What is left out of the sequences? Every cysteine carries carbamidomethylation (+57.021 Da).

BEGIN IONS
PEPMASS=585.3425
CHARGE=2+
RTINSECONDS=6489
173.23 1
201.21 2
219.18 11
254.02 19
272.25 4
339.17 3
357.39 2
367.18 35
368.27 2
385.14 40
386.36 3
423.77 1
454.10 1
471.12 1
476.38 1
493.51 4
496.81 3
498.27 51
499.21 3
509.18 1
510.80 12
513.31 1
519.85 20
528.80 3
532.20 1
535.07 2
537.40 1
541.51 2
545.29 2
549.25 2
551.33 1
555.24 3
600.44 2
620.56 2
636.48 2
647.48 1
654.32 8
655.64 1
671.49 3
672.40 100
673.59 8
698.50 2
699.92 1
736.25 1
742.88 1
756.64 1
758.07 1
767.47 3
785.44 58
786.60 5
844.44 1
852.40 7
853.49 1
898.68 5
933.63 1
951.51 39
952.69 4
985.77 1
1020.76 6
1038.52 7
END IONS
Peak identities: 219.18 -> y2 +SL; 672.40 -> y6; 785.44 -> y7 +I; 898.68 -> y8 +I; 493.51 -> y9++ +S; 528.80 -> y10++ +A; 272.25 -> b3 +(+42.01)-AAS; 385.14 -> b4 +I; 498.27 -> b5 +I; 852.40 -> b8 +PKE; 951.51 -> b9 +V; 1038.52 -> b10 +S; 654.32 -> y6-H2O; 767.47 -> y7-H2O; 254.02 -> b3-H2O; 367.18 -> b4-H2O; 510.80 -> b10-H2O++; 519.85 -> b10++ or y10-H2O++; 368.27 -> b4-H2O isotope; 499.21 -> b5 isotope; 673.59 -> y6 isotope; 786.60 -> y7 isotope; 853.49 -> b8 isotope; 952.69 -> b9 isotope
Hits:
* (+42.01)-AASIIPKEVSL	99%
Modifications: acetylation on the N-terminus | Precursor mass error: +0.1 ppm | Intensity explained: 87% | Bonds covered: 8 of 10 | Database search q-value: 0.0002 | Source protein: Small ribosomal subunit protein uS7B (rps502, Q9P3T6) | Organism: Schizosaccharomyces pombe | Neutral mass: 1168.670 Da

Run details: Taxonomy: Schizosaccharomyces pombe OY26. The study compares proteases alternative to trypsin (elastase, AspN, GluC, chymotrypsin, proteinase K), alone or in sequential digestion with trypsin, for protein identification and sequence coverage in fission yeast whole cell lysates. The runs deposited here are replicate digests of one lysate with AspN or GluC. Recorded for this sample: strain: oy26; material: whole cell lysate; extract: in-gel digest with AspN. Protease: Asp-N. The peptide ions were fragmented by CID; the mass spectrometer was LTQ Orbitrap Elite. Low-resolution MS/MS; allow 0.5 m/z on fragment masses.